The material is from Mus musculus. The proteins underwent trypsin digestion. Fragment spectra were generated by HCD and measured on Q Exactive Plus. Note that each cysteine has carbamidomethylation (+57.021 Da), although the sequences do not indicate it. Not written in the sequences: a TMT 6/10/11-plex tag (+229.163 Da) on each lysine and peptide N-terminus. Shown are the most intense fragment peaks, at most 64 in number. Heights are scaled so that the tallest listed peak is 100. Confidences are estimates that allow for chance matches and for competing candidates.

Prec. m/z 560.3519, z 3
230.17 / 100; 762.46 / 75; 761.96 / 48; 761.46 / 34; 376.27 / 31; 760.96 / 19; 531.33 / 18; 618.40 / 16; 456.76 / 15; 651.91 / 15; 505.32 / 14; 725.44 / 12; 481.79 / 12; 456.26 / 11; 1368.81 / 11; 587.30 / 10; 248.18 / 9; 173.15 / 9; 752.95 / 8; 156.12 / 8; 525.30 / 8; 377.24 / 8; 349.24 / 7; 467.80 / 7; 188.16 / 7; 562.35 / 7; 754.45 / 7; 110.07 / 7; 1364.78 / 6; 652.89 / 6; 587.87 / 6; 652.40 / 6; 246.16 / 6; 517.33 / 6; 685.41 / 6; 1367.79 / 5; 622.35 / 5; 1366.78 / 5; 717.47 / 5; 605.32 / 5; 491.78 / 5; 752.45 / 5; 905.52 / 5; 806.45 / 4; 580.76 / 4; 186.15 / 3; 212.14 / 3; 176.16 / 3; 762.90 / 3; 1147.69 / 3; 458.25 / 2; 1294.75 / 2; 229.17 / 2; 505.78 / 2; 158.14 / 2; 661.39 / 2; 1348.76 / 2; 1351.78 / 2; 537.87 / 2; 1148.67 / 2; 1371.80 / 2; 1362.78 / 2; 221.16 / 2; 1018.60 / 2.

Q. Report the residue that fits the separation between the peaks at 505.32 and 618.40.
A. Gap: 113.08 | Match: leucine or isoleucine (L/I) | Residue mass: 113.08

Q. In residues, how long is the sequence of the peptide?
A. Its length is 9 residues.

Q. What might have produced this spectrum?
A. FGGNKVIEK [0.99]

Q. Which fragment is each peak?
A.
230.17  tag ion
349.24  a1
376.27  y1
377.24  b1
481.79  b5++
505.32  y2
531.33  b6++
537.87  y5++
587.87  b7++
605.32  b4
618.40  y3
651.91  y8++
717.47  y4